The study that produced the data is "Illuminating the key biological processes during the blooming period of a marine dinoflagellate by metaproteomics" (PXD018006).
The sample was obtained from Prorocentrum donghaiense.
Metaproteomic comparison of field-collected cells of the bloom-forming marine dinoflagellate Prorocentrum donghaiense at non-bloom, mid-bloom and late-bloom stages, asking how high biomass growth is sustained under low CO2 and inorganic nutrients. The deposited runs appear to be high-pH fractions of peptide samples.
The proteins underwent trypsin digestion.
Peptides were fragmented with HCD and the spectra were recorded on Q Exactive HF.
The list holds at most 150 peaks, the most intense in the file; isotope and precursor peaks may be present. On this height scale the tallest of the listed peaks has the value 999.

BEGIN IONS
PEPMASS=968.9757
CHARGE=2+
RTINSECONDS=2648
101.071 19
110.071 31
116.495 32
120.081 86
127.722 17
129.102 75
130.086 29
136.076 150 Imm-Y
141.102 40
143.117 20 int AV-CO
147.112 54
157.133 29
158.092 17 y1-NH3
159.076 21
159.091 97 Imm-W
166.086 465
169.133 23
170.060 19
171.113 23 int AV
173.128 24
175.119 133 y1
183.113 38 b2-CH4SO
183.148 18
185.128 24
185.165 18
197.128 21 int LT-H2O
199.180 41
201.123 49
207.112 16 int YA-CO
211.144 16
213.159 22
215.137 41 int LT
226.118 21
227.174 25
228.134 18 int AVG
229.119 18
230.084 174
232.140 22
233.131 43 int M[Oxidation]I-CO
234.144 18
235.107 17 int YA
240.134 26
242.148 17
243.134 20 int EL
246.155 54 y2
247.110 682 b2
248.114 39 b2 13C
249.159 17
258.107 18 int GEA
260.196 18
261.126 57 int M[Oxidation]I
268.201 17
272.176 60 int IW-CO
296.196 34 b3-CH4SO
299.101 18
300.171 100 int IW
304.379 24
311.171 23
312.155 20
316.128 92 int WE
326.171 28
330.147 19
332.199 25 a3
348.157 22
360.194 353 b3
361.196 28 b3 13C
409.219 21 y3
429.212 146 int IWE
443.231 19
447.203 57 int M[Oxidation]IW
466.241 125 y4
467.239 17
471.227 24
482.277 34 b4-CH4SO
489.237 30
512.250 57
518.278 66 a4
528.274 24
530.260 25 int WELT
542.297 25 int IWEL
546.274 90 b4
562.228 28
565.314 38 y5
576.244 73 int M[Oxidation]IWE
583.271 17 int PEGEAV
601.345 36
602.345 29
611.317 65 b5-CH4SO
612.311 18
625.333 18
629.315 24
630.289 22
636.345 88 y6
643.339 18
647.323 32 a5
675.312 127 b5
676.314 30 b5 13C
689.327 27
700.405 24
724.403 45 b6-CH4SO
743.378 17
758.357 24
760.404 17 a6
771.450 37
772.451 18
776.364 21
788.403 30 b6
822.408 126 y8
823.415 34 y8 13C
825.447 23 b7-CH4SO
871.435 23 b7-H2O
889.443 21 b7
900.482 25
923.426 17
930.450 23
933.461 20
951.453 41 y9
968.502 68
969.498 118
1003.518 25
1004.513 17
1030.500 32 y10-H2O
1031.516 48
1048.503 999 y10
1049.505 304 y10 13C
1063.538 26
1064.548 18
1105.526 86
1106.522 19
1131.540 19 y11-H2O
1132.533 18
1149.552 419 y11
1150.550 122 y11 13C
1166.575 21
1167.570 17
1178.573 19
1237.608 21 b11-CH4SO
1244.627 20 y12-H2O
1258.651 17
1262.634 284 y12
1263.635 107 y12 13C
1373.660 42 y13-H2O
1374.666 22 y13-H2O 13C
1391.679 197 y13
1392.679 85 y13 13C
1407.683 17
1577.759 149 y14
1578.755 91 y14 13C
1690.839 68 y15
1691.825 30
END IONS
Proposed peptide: VM[Oxidation]IWELTPEGEAVGYAR - 0.99
Mods: oxidation on M2
Molecular formula: C87H133N21O27S
Monoisotopic mass: 1935.9400 Da
Matched intensity: 70%
Bonds covered: 14 of 16
Order not fixed by the main ion series: V1-M2, G10-E11